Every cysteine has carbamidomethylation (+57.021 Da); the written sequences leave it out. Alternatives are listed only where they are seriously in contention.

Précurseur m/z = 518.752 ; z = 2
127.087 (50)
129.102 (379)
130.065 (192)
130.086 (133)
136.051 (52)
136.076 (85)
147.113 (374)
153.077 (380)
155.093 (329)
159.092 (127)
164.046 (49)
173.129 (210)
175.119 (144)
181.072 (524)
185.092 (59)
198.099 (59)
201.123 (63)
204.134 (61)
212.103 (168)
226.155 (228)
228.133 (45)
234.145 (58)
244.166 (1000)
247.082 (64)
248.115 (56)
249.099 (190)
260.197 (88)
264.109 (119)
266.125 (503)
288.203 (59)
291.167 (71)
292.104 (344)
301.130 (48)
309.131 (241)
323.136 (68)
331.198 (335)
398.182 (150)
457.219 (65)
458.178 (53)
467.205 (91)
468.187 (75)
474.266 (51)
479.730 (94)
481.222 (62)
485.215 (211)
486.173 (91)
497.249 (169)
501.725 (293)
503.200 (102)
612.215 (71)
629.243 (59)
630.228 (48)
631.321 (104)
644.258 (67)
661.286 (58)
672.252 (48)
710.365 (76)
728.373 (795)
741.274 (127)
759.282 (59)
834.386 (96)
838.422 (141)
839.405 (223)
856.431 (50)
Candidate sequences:
* [+43.0058]-HQPNWSPK, secure, 99%
Chemical formula: C46H65N15O13
From protein: Adenosine deaminase (ADA, P00813)
Neutral mass: 1035.489 Da
Order taken from the database: N4-W5
What each peak is: 244.166: y2; 728.373: y6; 181.072: b1; 153.077: a1; 129.102: y1-H2O; 147.113: y1; 292.104: b2-NH3; 331.198: y3; 309.131: b2; 226.155: y2-H2O; 839.405: y7-NH3; 485.215: int PNWS; 212.103: int PN; 398.182: int PNW; 838.422: y7-H2O; 130.086: y1-NH3; 159.092: immonium W; 631.321: y5; 503.200: b4-NH3; 710.365: y6-H2O; 185.092: int SP; 856.431: y7; 301.130: int NW

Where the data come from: The sample under study is from Homo sapiens. The peptides come from proteins digested with trypsin. Note that fragmentation was by HCD.